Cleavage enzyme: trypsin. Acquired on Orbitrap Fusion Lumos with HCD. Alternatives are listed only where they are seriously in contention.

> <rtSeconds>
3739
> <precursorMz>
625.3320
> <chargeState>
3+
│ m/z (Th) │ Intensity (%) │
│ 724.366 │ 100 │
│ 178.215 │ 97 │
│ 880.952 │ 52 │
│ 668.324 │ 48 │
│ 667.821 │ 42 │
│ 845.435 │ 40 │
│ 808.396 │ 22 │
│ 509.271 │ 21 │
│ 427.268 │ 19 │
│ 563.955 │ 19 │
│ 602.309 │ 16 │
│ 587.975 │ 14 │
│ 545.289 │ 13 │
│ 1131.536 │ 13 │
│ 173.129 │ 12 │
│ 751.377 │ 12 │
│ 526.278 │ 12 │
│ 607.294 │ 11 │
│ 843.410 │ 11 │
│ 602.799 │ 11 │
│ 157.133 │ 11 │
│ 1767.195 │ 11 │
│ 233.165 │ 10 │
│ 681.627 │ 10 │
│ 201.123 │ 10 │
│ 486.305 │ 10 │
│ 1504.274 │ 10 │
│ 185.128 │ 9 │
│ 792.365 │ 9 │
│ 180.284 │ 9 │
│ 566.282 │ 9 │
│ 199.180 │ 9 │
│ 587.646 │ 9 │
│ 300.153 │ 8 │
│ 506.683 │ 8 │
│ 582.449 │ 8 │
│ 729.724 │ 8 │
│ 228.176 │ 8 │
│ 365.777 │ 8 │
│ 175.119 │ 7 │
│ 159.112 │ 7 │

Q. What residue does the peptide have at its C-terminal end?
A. Arginine, written R.

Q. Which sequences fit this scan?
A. IAK[+114.0429]LMADVVEEETRR
How sure: 0.99

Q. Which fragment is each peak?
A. 724.366 y12²⁺, 880.952 y14²⁺, 668.324 y11²⁺ 13C, 667.821 y11²⁺, 845.435 y13²⁺, 509.271 y8²⁺, 427.268 b3, 563.955 y13³⁺, 602.309 y10²⁺, 157.133 a2, 185.128 b2, 175.119 y1